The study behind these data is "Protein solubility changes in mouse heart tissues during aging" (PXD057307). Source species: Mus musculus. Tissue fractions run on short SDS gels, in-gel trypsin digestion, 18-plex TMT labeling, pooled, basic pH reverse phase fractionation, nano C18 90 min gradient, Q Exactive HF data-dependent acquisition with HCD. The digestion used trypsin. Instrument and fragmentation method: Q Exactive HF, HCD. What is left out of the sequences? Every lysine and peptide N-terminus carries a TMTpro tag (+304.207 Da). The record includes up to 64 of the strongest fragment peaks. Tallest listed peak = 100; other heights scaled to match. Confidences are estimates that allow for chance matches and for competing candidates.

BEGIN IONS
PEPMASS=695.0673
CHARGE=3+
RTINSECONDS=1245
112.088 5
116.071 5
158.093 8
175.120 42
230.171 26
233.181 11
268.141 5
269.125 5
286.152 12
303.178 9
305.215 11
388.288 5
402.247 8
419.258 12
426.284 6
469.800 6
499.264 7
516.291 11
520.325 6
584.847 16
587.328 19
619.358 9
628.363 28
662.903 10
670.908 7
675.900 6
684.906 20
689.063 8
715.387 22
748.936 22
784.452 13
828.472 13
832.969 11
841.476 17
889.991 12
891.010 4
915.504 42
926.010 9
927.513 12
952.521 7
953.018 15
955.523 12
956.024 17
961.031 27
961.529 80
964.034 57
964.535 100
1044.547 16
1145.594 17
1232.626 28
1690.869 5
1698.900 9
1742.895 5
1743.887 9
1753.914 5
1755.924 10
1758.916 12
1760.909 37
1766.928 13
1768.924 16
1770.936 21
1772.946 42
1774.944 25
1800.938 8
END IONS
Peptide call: NKSTESLQANVQR
ID confidence: 99%
PTMs: only the fixed ones | Elemental formula: C75[13C]14H153N23[15N]4O29 | Calculated monoisotopic mass: 2082.1679 Da | Error: +5.9 ppm | Bonds covered: 12 of 12 | Protein match: Large ribosomal subunit protein eL13 (Rpl13, P47963) | Species: Mus musculus | Neutral mass: 2082.180 Da | Residues the ladder does not order: none
Assignments: 112.088 = immonium R-17, 158.093 = y1-17, 175.120 = y1, 286.152 = y2-17, 303.178 = y2, 305.215 = whole tag, 402.247 = y3, 419.258 = b1, 426.284 = b2^2+, 469.800 = b3^2+, 499.264 = y4-17, 516.291 = y4, 520.325 = b4^2+, 584.847 = b5^2+, 587.328 = y5, 619.358 = b6-18^2+, 628.363 = b6^2+, 675.900 = b7-18^2+, 684.906 = b7^2+, 689.063 = prec-18^3+, 715.387 = y6, 748.936 = b8^2+, 784.452 = b9^2+, 828.472 = y7, 832.969 = y12^2+, 841.476 = b10^2+, 891.010 = b11^2+, 915.504 = y8, 1044.547 = y9, 1145.594 = y10, 1232.626 = y11